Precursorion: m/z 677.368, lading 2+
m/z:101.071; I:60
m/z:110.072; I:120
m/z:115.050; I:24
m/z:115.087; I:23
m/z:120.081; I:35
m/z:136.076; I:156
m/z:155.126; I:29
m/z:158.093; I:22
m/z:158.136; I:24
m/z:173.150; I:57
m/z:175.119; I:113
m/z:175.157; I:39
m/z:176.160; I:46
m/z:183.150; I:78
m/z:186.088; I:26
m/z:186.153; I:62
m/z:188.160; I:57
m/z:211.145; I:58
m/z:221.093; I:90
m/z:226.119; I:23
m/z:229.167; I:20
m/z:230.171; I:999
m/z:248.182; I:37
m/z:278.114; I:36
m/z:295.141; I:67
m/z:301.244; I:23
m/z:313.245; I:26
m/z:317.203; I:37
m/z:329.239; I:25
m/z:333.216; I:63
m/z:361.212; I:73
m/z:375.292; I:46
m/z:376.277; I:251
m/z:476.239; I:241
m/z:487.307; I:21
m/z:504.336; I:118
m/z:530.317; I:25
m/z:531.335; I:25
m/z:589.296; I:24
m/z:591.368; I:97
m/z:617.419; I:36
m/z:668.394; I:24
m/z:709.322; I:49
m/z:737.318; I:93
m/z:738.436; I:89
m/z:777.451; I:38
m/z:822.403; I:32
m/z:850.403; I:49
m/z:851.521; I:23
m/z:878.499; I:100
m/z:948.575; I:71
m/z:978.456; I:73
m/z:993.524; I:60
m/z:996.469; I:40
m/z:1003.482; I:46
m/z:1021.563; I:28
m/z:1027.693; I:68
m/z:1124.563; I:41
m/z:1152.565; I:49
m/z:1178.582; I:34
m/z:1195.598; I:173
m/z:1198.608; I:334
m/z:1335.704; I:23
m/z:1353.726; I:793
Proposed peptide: (tmt)-MDTC(cam)LQK(tmt)
How sure: 0.99
PTMs: a TMT 6/10/11-plex tag on the N-terminus, carbamidomethylation on C4 and a TMT 6/10/11-plex tag on K7 | Molecular formula: C51[13C]8H102N12[15N]2O17S2 | Theoretical neutral mass: 1352.7198 Da | Cleavages seen: 6 of 6 | Protein: Coiled-coil domain-containing protein R3HCC1L (R3HCC1L, Q7Z5L2) | Protein positions: 94-100 | Residues whose order the peaks leave open: none
Ion assignments: y1 +K(tmt) at 376.277 | y2 +Q at 504.336 | y3 +L at 617.419 | y4 +C(cam) at 777.451 | y5 +T at 878.499 | y6 +D at 993.524 | b1 +(tmt)-M at 361.212 | b2 +D at 476.239 | b4 +TC(cam) at 737.318 | b5 +L at 850.403 | b6 +Q at 978.456 | y2-NH3 at 487.307 | a1 at 333.216 | a4 at 709.322 | a5 at 822.403 | precursor at 1353.726 | immonium Q at 101.071 | tag ion at 230.171

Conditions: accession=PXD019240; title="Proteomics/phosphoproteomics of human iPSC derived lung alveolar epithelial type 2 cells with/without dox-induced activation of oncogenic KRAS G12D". The sample was obtained from Homo sapiens. Conditions of this sample: strain: iPSC line with NKX2-1 GFP and SFTPC tdTomato reporters; material: iPSC-derived alveolar epithelial type 2 cells; genotype: doxycycline-inducible KRAS G12D in AAVS1; extract: whole proteome; tmt mix: doxycycline vs vehicle. Proteolysis was carried out with trypsin. The mass spectrometer was Q Exactive HF-X. Peaks come from MaxQuant's processed lists, in which most multiply charged fragments are given as 1+.